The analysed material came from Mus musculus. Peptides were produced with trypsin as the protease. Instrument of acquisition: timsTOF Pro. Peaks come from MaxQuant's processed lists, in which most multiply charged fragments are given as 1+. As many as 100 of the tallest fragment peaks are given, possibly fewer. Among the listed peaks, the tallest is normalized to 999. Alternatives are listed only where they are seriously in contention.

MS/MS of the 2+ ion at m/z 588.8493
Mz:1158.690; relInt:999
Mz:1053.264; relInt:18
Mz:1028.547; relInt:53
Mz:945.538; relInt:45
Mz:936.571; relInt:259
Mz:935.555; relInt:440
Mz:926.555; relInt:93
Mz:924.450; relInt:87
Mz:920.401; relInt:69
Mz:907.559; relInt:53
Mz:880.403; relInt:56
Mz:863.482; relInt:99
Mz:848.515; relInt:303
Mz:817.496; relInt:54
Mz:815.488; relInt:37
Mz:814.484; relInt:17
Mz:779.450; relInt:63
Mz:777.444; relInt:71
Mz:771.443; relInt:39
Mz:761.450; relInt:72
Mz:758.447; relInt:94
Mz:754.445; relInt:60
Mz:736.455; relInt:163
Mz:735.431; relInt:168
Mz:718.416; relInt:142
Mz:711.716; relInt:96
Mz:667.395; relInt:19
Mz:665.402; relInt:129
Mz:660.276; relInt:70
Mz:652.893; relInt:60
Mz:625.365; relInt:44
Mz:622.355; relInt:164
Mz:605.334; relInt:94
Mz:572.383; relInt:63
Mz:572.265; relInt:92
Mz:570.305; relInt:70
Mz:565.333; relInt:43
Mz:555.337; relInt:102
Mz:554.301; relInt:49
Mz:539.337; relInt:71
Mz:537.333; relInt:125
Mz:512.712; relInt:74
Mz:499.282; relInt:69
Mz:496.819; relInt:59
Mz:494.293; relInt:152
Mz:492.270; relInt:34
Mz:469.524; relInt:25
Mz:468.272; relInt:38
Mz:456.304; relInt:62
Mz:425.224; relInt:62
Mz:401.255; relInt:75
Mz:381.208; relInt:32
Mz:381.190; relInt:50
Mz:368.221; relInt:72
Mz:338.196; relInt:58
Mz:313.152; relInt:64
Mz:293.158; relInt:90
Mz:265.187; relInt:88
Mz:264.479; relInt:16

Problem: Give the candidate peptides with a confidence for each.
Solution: QLSLLQLFSK (0.99)

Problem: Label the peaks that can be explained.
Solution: 381.208 [y3], 494.293 [y4], 622.355 [y5], 735.431 [y6], 368.221 [y6 2+], 848.515 [y7], 935.555 [y8], 468.272 [y8 2+], 555.337 [b5], 605.334 [y5-NH3], 718.416 [y6-NH3], 537.333 [b5-H2O], 665.402 [b6-H2O], 779.450 [b7-NH3]

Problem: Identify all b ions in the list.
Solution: b5.

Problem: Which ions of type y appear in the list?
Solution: y3, y4, y5, y6, y7 and y8.